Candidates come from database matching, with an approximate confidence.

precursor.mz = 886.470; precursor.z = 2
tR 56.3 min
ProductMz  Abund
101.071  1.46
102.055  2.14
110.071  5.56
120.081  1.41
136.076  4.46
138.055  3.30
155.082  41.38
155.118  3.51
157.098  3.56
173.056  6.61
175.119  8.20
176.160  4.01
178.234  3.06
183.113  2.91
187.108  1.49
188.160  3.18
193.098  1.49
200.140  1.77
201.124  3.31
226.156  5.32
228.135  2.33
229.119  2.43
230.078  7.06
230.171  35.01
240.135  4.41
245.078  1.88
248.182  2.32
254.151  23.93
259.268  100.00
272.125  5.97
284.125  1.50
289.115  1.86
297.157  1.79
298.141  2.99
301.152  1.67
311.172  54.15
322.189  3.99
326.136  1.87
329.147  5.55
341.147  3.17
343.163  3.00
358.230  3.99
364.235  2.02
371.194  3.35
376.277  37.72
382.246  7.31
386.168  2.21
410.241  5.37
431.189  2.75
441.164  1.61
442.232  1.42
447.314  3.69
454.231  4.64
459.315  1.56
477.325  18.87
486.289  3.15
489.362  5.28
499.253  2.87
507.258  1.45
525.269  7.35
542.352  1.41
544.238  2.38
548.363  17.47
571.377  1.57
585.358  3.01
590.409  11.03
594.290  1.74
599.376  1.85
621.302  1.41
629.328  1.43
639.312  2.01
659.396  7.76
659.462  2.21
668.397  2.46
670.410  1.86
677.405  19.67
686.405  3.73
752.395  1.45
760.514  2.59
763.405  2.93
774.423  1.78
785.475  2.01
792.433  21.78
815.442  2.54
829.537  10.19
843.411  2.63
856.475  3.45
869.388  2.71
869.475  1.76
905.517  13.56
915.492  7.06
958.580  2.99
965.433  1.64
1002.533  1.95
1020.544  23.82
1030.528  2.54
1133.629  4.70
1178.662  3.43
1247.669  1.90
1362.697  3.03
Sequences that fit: no confident match
Neutral mass: 1770.925 Da

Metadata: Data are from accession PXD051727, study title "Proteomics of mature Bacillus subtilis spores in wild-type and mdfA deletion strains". Origin (species): Bacillus subtilis PY79. Recorded for this sample: strain: PY79; material: mature spores; extract: high pH reversed-phase peptide fraction; fraction: 1. The digest was prepared with trypsin. The instrument used was Orbitrap Fusion.